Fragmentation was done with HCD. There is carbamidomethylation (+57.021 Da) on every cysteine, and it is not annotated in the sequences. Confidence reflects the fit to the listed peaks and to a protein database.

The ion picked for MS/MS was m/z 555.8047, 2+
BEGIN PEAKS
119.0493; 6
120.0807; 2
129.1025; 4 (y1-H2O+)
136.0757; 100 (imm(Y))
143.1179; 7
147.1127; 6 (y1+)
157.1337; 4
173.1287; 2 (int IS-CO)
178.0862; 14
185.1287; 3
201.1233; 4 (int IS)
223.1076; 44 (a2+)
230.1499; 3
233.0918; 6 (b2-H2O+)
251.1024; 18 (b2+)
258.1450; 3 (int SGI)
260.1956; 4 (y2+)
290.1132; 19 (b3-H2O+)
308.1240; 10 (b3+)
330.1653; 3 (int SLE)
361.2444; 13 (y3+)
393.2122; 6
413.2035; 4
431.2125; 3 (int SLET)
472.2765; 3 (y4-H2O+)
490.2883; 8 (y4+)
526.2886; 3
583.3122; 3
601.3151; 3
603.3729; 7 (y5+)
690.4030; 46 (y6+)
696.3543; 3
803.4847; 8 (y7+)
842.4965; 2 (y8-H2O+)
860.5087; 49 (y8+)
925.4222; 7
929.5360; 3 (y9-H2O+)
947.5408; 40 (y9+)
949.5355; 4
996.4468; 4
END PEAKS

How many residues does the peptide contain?
Residues: 10.

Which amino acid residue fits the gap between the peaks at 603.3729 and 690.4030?
Measured gap 87.0301 versus residue mass 87.0320: a match to serine (S).

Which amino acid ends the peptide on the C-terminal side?
Lysine, symbol K.

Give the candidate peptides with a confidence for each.
YSGISLETLK, probability 99%

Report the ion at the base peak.
For m/z 136.0757, the assignment is imm(Y): the immonium ion of tyrosine.